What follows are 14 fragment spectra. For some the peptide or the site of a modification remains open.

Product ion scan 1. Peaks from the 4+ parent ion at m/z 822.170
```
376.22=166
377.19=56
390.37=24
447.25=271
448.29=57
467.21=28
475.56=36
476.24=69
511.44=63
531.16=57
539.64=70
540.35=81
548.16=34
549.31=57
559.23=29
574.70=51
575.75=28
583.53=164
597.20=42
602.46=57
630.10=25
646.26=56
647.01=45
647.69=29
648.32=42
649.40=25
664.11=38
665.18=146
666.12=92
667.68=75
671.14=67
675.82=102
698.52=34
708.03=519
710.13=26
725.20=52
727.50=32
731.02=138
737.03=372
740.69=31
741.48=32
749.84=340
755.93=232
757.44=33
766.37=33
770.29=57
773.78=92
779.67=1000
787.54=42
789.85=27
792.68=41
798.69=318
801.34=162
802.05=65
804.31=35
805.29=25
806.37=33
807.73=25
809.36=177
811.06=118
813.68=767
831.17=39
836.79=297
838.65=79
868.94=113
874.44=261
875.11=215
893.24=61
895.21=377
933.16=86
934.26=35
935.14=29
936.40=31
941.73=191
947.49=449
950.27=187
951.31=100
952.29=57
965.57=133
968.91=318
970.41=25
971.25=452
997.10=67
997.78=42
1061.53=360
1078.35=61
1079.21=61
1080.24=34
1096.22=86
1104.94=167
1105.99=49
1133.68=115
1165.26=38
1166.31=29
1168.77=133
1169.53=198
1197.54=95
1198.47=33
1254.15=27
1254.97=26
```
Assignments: 376.22 y1 | 447.25 y2 | 950.27 y6 | 1078.35 y8 | 583.53 y9²⁺ | 675.82 y11²⁺ | 895.21 b14²⁺ | 968.91 b15²⁺ | 1061.53 b17²⁺ | 1104.94 b18²⁺ | 737.03 b18³⁺ | 1168.77 b20²⁺ | 1197.54 b21²⁺ | 798.69 b21³⁺ | 947.49 b24³⁺ | 665.18 y3 or b16³⁺ | 708.03 b11²⁺ or b17³⁺ | 755.93 b19³⁺ or b12-H2O²⁺ | 779.67 b20³⁺ or y4 | 377.19 y1+i | 448.29 y2+i | 951.31 y6+i
Matches:
1. [+229.1629]-SGAFGHLFRPDNFIFGQSGAGNNW[+31.9898]AK[+229.1629] (fairly confident)

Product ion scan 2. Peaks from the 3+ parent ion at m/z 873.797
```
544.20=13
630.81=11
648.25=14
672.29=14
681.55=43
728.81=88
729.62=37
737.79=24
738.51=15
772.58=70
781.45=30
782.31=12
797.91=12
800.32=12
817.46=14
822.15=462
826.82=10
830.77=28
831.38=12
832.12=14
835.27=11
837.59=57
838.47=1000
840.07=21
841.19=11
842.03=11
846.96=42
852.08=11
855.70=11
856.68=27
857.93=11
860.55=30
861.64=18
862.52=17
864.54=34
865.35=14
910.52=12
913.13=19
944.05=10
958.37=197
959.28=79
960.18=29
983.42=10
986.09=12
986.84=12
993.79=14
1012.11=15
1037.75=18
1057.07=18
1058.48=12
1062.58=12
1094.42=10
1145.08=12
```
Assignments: 958.37 y9 | 737.79 b11²⁺ | 781.45 b12²⁺ | 830.77 b13²⁺ | 728.81 b11-H2O²⁺ | 822.15 b13-H2O²⁺ | 959.28 y9+i
Matches:
1. [+229.1629]-SQC[+57.0215]QISLDVTLSVPNVSEGTVR at M+1 (fairly confident)

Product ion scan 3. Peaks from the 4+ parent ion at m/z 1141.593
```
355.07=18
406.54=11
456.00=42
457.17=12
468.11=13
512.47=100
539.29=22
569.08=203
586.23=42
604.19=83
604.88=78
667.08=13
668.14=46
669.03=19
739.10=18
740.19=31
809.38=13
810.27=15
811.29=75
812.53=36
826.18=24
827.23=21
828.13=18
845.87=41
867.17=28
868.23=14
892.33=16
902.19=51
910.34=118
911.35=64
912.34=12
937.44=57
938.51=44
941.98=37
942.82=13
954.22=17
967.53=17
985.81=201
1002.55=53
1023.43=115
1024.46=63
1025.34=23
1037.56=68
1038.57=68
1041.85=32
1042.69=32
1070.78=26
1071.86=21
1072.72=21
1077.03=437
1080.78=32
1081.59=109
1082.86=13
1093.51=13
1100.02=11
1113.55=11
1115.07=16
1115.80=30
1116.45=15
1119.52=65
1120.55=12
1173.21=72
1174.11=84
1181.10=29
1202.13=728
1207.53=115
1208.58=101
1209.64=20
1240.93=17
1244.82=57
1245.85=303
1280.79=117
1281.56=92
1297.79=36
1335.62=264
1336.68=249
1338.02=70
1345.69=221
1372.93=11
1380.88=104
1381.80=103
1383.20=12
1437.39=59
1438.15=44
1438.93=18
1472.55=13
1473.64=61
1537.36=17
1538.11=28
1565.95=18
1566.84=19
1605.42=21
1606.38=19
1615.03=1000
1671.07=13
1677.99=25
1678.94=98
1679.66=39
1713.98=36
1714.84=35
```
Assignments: 941.98 y13²⁺ | 985.81 y14²⁺ | 1041.85 y15²⁺ | 1280.79 y20²⁺ | 1380.88 y22²⁺ | 1077.03 y27³⁺ | 1713.98 y29²⁺ | 586.23 b3 | 740.19 b5 | 811.29 b6 | 910.34 b7 | 1023.43 b8 | 1207.53 b10 | 604.19 b10²⁺ | 1335.62 b11 | 1037.56 b19²⁺ | 1473.64 y10-NH3 | 1119.52 b9-NH3 | 569.08 b3-NH3 or b9²⁺ | 911.35 b7+i | 1024.46 b8+i | 1120.55 b9-NH3+i | 1208.58 b10+i | 1336.68 b11+i
Matches:
1. [+229.1629]-VQEPGAVLLAQPGEALAEASGDFISTQYILDC[+57.0215]VDRNEK[+229.1629] at M+1 (leaning)
2. [+229.1629]-VQEPGAVLLAQPGEALAEASGDFISTQYILDC[+57.0215]VDRN[+0.9840]EK[+229.1629] (doubtful)

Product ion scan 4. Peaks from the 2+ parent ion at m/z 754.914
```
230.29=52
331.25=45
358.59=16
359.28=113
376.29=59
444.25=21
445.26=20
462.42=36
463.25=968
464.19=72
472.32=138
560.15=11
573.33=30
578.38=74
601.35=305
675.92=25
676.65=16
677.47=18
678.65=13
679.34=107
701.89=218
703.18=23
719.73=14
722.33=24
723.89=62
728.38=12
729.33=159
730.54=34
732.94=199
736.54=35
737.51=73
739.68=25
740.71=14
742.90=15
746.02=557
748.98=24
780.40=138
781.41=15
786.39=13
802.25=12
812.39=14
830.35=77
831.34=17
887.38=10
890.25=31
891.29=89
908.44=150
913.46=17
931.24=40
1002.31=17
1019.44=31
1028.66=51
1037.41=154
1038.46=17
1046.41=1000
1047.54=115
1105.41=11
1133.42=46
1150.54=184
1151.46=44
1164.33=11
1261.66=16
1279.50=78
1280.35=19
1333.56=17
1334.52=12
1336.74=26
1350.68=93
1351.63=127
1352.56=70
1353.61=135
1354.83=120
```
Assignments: 376.29 y1 | 463.25 y2 | 578.38 y3 | 679.34 y4 | 780.40 y5 | 908.44 y6 | 1037.41 y7 | 1150.54 y8 | 359.28 b1 | 472.32 b2 | 601.35 b3 | 729.33 b4 | 830.35 b5 | 1046.41 b7 | 1133.42 b8 | 891.29 y6-NH3 | 1019.44 y7-H2O | 444.25 a2 | 573.33 a3 | 746.02 precursor-H2O²⁺ | 464.19 y2+i | 781.41 y5+i | 831.34 b5+i | 1038.46 y7+i | 1047.54 b7+i | 1151.46 y8+i
Matches:
1. [+229.1629]-ELEQTTDSK[+229.1629] (confident)

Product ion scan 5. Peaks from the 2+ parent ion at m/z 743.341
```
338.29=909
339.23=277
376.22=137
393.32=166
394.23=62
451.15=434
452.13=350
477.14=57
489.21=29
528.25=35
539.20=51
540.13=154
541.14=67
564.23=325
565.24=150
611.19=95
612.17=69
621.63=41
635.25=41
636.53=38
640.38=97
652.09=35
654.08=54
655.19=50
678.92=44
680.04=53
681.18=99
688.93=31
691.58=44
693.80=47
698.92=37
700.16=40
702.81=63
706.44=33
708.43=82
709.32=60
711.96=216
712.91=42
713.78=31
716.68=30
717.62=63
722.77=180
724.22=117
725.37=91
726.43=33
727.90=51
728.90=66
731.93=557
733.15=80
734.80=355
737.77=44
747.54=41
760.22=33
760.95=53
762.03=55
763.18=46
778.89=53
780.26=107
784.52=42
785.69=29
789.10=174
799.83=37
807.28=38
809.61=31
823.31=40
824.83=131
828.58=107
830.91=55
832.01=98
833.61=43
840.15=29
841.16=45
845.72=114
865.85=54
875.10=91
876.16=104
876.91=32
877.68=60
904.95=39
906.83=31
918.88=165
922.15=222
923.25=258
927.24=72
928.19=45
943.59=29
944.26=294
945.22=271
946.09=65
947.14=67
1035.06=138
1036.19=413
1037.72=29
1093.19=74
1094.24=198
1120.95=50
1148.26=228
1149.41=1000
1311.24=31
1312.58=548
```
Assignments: 338.29 y2 | 451.15 y3 | 564.23 y4 | 724.22 y5 | 875.10 y6 | 393.32 b1 | 540.13 b2 | 611.19 b3 | 922.15 b5 | 1035.06 b6 | 1148.26 b7 | 394.23 b1+i | 541.14 b2+i | 565.24 y4+i
Matches:
1. [+229.1629]-YM[+15.9949]AC[+47.9847]C[+57.0215]LLYR (fairly confident)

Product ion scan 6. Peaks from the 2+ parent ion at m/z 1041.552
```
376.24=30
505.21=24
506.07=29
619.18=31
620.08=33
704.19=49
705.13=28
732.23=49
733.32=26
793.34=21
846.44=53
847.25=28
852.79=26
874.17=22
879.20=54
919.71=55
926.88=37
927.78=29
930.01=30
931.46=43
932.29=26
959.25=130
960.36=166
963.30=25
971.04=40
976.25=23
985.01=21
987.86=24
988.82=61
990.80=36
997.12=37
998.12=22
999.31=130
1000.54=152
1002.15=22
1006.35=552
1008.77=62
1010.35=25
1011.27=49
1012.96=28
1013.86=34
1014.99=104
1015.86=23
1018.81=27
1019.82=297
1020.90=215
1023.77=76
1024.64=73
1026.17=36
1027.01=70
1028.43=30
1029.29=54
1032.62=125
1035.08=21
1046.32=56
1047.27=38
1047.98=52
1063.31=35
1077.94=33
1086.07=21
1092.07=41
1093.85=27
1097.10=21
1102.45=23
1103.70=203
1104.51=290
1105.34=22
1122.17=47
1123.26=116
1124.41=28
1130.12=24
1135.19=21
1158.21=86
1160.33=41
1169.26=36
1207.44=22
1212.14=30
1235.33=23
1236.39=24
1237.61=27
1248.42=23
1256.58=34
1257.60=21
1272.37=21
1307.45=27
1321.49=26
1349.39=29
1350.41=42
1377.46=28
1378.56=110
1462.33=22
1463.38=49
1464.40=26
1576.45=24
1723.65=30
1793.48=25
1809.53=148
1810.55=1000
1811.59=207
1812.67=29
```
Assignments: 1122.17 y10 | 1235.33 y11 | 1349.39 y12 | 506.07 b2 | 619.18 b3 | 732.23 b4 | 846.44 b5 | 959.25 b6 | 1046.32 b7 | 1377.46 b10 | 1809.53 b14 | 1028.43 b7-H2O | 1029.29 b7-NH3 | 931.46 a6 | 1032.62 precursor-NH3²⁺ | 733.32 b4+i | 847.25 b5+i | 1047.27 b7+i
Matches:
1. [+229.1629]-EFILNISPYAPYGDPR at M+1 (leaning)

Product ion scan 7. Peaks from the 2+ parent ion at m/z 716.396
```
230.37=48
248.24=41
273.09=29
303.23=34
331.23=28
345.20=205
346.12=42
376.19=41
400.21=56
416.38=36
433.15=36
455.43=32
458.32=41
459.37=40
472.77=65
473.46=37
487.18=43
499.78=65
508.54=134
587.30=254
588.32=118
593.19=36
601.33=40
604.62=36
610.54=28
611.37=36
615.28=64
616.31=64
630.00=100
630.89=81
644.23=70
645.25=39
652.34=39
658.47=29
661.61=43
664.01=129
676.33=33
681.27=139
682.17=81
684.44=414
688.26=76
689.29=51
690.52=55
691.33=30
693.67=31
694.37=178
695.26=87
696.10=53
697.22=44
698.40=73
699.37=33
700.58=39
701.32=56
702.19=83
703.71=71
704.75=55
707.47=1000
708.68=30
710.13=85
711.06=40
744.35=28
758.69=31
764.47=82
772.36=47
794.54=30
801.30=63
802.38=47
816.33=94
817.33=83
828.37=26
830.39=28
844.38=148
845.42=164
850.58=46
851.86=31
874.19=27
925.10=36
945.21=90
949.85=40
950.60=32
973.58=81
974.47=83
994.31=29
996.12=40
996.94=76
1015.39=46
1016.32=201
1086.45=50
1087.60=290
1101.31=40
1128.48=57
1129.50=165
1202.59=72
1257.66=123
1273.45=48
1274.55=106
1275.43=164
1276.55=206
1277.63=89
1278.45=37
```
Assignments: 303.23 y2 | 416.38 y3 | 487.18 y4 | 744.35 y6 | 845.42 y7 | 974.47 y8 | 1087.60 y9 | 345.20 b1 | 458.32 b2 | 587.30 b3 | 688.26 b4 | 816.33 b5 | 1129.50 b8 | 1257.66 b9 | 828.37 y7-NH3 | 707.47 precursor-H2O²⁺ | 588.32 b3+i
Matches:
1. [+229.1629]-DLETQQ[+0.9840]ALQR (tentative)
2. [+229.1629]-DLETQQALQR at M+1 (doubtful)
3. [+229.1629]-DLETQ[+0.9840]QALQR (doubtful)
A deamidated peptide is hard to tell from a heavier isotope of the unmodified one.

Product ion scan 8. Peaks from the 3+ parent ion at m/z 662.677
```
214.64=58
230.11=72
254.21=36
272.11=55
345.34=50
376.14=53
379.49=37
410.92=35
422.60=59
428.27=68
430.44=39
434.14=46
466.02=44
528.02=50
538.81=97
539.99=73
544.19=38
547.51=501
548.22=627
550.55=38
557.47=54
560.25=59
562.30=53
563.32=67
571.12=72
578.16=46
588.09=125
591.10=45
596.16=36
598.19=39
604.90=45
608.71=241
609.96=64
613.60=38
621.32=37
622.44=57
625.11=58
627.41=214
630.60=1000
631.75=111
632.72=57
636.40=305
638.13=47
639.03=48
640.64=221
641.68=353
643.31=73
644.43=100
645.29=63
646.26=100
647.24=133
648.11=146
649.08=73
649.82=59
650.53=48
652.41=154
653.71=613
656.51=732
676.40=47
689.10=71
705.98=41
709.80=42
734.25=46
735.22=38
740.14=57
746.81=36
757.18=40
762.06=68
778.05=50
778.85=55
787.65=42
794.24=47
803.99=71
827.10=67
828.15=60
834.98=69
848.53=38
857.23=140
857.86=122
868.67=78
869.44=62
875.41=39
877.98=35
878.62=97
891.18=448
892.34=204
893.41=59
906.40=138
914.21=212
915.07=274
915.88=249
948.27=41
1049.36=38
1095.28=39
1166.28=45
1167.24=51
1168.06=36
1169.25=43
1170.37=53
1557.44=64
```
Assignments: 272.11 y2 | 428.27 y3 | 548.22 y9²⁺ | 834.98 y15²⁺ | 430.44 b2 | 891.18 b7 | 857.23 b14²⁺ | 906.40 b15²⁺ | 652.41 y5-H2O | 538.81 y9-H2O²⁺ | 656.51 precursor-H2O³⁺ | 892.34 b7+i
Matches:
1. [+229.1629]-SLSATSDYSSSLERPR at M+1 (confident)

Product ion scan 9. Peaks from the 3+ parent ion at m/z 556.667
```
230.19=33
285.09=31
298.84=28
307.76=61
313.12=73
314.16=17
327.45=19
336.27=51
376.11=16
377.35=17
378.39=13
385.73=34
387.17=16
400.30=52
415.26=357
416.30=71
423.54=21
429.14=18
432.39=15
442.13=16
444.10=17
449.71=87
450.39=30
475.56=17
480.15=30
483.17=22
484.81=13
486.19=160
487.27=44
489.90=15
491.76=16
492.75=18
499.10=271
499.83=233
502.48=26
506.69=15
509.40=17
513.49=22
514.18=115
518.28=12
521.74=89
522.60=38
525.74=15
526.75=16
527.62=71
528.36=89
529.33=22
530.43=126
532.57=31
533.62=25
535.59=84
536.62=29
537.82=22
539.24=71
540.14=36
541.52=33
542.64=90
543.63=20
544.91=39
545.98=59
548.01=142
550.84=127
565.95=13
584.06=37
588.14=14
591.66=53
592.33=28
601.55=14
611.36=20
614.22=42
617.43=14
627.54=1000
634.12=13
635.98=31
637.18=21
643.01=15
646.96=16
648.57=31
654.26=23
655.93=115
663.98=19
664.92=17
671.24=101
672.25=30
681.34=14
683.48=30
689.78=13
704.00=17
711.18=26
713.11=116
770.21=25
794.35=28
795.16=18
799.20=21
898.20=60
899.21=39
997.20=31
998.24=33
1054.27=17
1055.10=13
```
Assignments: 449.71 y7²⁺ | 499.10 b8²⁺ | 548.01 b9²⁺ | 592.33 b3-H2O
Matches:
1. [+229.1629]-RHSGTGATPPVK[+229.1629] at M+2 (tentative)

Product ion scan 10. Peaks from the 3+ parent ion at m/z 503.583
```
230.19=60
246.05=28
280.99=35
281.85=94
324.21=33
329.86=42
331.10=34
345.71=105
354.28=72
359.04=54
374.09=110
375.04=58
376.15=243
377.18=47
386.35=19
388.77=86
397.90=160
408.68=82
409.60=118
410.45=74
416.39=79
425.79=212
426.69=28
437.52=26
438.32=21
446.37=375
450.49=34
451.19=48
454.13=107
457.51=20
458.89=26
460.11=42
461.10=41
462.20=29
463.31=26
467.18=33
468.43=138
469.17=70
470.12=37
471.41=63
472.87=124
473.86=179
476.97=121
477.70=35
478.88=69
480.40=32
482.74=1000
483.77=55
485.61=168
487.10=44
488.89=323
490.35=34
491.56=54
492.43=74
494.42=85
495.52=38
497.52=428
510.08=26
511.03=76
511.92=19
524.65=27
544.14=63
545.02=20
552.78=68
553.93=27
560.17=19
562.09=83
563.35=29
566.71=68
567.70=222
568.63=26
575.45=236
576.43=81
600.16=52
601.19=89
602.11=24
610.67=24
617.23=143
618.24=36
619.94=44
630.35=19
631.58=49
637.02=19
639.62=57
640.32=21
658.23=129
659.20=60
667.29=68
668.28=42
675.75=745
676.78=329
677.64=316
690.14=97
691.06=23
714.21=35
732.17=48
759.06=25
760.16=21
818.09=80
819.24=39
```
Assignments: 246.05 y2 | 374.09 y3 | 487.10 y4 | 601.19 y6 | 658.23 y7 | 409.60 y8²⁺ | 562.09 b3 | 690.14 b4 | 454.13 b6²⁺ | 482.74 b7²⁺ | 567.70 b9²⁺ | 473.86 y9²⁺ or b7-H2O²⁺ | 497.52 precursor-H2O³⁺ | 602.11 y6+i | 659.20 y7+i | 691.06 b4+i
Matches:
1. [+229.1629]-C[+57.0215]TAQC[+57.0215]GGGIQAR at M+1 (fairly confident)

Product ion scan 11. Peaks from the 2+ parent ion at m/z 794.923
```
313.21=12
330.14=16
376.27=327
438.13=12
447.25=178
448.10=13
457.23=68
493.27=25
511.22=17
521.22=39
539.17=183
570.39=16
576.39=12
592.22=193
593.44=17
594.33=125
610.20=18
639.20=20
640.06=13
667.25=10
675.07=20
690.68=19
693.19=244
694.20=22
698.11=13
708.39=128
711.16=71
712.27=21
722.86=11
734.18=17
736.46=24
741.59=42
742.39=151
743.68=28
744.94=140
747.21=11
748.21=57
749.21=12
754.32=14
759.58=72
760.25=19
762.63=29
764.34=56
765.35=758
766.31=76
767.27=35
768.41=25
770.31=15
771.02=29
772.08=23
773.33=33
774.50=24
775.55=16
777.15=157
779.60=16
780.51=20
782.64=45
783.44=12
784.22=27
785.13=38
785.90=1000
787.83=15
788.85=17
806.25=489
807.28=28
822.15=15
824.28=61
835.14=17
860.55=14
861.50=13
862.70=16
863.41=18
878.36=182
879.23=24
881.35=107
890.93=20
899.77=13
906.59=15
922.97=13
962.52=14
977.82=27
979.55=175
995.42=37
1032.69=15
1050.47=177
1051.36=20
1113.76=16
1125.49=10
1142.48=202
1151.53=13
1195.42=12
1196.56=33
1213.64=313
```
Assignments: 376.27 y1 | 447.25 y2 | 594.33 y3 | 708.39 y4 | 765.35 y5 | 878.36 y6 | 979.55 y7 | 1050.47 y8 | 539.17 b3 | 711.16 b5 | 824.28 b6 | 881.35 b7 | 995.42 b8 | 1142.48 b9 | 1213.64 b10 | 521.22 b3-H2O | 592.22 b4-H2O | 693.19 b5-H2O | 806.25 b6-H2O | 1196.56 b10-NH3 | 785.90 precursor-H2O²⁺ | 448.10 y2+i | 694.20 b5-H2O+i | 712.27 b5+i | 766.31 y5+i | 807.28 b6-H2O+i | 879.23 y6+i | 1051.36 y8+i
Matches:
1. [+229.1629]-GC[+47.9847]TATLGNFAK[+229.1629] (fairly confident)

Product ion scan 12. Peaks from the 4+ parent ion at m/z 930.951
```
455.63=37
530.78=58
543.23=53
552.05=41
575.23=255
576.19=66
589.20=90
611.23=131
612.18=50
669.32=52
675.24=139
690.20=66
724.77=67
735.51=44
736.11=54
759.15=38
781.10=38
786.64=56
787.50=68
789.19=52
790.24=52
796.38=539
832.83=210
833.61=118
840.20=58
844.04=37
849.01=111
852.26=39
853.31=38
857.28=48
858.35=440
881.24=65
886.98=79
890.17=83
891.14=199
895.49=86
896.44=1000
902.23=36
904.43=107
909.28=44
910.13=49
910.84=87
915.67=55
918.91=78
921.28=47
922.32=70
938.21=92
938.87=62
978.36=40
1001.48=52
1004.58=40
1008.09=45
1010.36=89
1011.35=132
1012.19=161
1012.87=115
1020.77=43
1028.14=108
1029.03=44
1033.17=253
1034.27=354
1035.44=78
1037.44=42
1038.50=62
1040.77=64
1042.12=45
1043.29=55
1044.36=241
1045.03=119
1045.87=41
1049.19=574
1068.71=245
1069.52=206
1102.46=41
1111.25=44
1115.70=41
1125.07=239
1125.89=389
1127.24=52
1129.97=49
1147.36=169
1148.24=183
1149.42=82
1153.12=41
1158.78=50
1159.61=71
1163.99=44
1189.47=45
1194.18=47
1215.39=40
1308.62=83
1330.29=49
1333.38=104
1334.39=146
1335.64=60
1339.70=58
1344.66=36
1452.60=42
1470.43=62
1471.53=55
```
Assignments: 575.23 y6 | 690.20 y7 | 789.19 y8 | 1033.17 y10 | 1147.36 y11 | 1333.38 y12 | 1470.43 y13 | 849.01 y15²⁺ | 1028.14 y18²⁺ | 1044.36 y28³⁺ | 589.20 b3 | 832.83 b13²⁺ | 938.21 b15²⁺ | 1012.19 b16²⁺ | 1068.71 b17²⁺ | 1125.07 b18²⁺ | 796.38 b19³⁺ | 858.35 b20³⁺ | 896.44 b21³⁺ | 1010.36 b24³⁺ | 1049.19 b25³⁺ | 576.19 y6+i | 1471.53 y13+i
Matches:
1. [+229.1629]-ETEARDEMGLSSEPNFILHWNPFVDGANTGR at M+2 (confident)

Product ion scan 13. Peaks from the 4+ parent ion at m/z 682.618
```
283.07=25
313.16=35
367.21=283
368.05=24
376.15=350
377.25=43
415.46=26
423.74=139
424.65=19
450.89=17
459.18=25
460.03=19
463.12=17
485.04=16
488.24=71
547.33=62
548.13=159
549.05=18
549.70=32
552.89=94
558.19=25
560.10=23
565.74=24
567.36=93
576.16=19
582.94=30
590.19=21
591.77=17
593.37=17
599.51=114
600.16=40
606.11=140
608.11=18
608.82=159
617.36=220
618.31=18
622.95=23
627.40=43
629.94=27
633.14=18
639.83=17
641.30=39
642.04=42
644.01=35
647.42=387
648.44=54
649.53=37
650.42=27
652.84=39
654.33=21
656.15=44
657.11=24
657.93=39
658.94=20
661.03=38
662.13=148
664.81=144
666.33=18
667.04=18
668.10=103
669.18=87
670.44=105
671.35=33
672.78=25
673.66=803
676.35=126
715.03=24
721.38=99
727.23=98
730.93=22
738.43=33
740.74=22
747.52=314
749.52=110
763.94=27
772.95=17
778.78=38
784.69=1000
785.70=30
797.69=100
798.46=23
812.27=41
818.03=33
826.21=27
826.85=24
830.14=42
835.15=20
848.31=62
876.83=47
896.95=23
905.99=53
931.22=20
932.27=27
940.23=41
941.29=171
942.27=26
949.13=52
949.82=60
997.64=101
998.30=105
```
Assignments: 376.15 y1 | 367.21 y2²⁺ | 423.74 y3²⁺ | 552.89 y5²⁺ | 676.35 y13³⁺ | 548.13 b3 | 567.36 b9²⁺ | 998.30 b16²⁺ | 608.82 b10-H2O²⁺ | 617.36 y6²⁺ or a4 | 747.52 y8²⁺ or b12²⁺ | 941.29 b15²⁺ or y12-NH3²⁺ | 377.25 y1+i | 549.05 b3+i
Matches:
1. [+229.1629]-C[+57.0215]ASPGQSDTTFLEEELK[+229.1629]K[+229.1629] (confident)

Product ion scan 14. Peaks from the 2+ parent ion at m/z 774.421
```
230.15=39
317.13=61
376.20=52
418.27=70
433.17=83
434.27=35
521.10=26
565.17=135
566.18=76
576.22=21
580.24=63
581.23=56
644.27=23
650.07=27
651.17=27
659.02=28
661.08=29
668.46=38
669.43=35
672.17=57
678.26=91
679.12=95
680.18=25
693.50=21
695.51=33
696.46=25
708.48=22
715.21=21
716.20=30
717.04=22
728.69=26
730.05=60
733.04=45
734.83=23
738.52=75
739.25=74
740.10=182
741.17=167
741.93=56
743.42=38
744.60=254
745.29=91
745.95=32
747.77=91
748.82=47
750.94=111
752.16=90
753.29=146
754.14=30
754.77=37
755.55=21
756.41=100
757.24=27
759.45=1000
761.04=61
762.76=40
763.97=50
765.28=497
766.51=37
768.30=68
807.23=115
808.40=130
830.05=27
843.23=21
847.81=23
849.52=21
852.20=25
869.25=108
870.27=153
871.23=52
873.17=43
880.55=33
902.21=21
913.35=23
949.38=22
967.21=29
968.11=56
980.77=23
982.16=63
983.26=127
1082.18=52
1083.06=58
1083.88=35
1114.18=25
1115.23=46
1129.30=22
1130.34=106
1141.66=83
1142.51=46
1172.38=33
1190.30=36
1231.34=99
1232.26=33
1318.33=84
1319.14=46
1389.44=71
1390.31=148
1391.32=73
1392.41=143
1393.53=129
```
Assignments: 376.20 y1 | 433.17 y2 | 580.24 y3 | 740.10 y4 | 869.25 y5 | 317.13 b1 | 565.17 b3 | 678.26 b4 | 807.23 b5 | 949.38 b6-H2O
Matches:
1. [+229.1629]-STFIEC[+57.0215]FGK[+229.1629] at M+1 (confident)

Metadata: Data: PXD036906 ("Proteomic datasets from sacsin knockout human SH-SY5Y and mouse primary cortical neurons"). The sample was sourced from Mus musculus. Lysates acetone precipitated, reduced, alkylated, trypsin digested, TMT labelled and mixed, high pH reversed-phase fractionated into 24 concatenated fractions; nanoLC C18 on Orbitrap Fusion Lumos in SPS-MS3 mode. Digestion was done with trypsin. Frag. method: CID. The fragment scans are low resolution (about ±0.5 m/z).